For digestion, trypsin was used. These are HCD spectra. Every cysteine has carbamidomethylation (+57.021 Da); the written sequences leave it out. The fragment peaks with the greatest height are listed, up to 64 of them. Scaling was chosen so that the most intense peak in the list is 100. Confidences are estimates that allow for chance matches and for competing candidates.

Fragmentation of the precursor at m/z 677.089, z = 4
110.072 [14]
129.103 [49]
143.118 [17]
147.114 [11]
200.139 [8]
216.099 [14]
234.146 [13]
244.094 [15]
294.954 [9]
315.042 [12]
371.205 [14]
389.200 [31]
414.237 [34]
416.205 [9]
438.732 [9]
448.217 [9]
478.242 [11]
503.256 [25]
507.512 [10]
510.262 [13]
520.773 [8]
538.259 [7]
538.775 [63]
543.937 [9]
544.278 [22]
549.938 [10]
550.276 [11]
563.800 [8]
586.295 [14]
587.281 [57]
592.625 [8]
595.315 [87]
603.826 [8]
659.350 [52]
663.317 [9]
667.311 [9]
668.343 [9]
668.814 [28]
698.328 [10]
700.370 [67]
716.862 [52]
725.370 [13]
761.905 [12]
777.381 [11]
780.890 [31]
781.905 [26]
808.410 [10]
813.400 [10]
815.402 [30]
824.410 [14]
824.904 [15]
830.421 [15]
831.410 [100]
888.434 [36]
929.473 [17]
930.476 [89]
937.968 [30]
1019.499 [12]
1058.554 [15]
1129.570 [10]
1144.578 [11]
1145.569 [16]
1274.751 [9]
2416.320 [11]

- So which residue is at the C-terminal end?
  Lysine [K].

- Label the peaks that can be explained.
  y7 at 831.410, y8 at 930.476, b11^2+ at 595.315, y6 at 700.370, b10^2+ at 538.775, y5 at 587.281, b12^2+ at 659.350, b13^2+ at 716.862, y1-H2O at 129.103, b16^2+ at 888.434, b4 at 414.237, b14^2+ at 780.890, b7^2+ at 389.200, b17^2+ at 937.968, y14^2+ at 815.402, b9^2+ at 503.256, a2 at 143.118, y10 at 1145.569, int. QD at 244.094, y3 at 371.205, imm H at 110.072, int. QS at 216.099, b15^2+ at 824.410, y2 at 234.146, b15^3+ isotope at 550.276, b13^3+ at 478.242, y1 at 147.114, y7-H2O at 813.400, b15^3+ at 549.938, b8^2+ at 438.732, int. PEHVEA at 663.317, y14^3+ at 543.937, y7^2+ at 416.205, b16^3+ at 592.625, y9-H2O^2+ at 520.773

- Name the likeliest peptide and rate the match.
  {"GLKDPEHVEALQDQSQVMLSQ[+0.9840]HSK": 0.99}

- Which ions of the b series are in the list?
  b4, b7, b8, b9, b10, b11, b12, b13, b14, b15, b16 and b17.

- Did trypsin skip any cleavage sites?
  1 missed: after K3.